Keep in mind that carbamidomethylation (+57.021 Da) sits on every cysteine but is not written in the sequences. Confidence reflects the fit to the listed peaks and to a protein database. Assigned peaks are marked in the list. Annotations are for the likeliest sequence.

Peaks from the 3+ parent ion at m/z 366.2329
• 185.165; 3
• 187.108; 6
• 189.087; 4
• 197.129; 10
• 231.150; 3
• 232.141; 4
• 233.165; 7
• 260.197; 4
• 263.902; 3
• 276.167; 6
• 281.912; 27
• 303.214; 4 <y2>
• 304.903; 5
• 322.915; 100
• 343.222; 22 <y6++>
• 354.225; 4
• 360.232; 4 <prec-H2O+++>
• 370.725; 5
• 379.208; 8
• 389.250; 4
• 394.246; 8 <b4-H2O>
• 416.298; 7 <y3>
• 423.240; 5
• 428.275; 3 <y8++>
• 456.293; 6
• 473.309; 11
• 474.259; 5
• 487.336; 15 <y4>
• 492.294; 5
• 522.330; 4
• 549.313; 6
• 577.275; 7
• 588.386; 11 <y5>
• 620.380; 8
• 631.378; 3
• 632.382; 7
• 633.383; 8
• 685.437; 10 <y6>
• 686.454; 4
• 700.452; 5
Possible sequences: {"QLGLPTALKR": 0.99}
Molecular formula: C49H89N15O13; Calculated mass: 1095.6764 Da; Error: +0.4 ppm; Explained intensity: 22%; Bonds covered: 6 of 9; Protein: mRNA turnover protein 4 homolog (MRTO4, Q9UKD2); Residues: 155-164; Precursor neutral mass: 1095.677 Da; Residues whose order the peaks leave open: Q1-L2, G3-L4, K9-R10

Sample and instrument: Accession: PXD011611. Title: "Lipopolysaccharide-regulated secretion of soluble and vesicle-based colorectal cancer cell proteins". The sample derives from Homo sapiens. Conditions of this sample: health: colorectal cancer. The digestion used trypsin. How were the spectra acquired? On Q Exactive, using HCD.